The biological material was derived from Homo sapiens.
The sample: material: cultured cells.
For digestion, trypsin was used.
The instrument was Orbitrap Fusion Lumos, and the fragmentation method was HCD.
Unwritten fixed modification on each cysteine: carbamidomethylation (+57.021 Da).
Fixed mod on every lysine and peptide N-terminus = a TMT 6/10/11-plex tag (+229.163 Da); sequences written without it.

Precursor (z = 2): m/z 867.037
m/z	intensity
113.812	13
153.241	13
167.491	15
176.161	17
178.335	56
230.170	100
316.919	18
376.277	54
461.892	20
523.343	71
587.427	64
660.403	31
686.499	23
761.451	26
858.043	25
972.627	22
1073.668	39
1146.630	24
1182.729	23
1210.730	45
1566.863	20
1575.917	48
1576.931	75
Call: KVQSATHFK
Probability correct: 0.99
Molecular formula: C71[13C]12H136N17[15N]3O19
Cleavages seen: 6 of 8
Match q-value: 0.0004
Assignments:
mz,ion
230.170,tag ion
523.343,y2
587.427,b1
376.277,y1
1210.730,b7
1073.668,b6
660.403,y3
761.451,y4
858.043,p-H2O++
1146.630,y8
686.499,b2
1182.729,a7
972.627,b5